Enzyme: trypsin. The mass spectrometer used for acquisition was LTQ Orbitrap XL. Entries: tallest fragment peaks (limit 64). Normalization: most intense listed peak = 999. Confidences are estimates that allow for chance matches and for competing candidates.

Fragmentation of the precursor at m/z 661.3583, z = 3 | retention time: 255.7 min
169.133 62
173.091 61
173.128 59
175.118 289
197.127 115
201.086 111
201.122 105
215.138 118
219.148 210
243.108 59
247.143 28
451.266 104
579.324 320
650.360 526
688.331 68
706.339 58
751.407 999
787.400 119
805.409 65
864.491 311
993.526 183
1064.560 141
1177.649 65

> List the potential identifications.
VFTEQTVLAEITAQYLR 99%

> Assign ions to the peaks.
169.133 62 ?
173.091 61 int TA
173.128 59 int TV-CO
175.118 289 y1
197.127 115 int IT-H2O
201.086 111 int AE
201.122 105 int TV
215.138 118 int IT
219.148 210 a2
243.108 59 ?
247.143 28 b2
451.266 104 y3
579.324 320 y4
650.360 526 y5
688.331 68 b6-H2O
706.339 58 b6
751.407 999 y6
787.400 119 b7-H2O
805.409 65 b7
864.491 311 y7
993.526 183 y8
1064.560 141 ?
1177.649 65 y10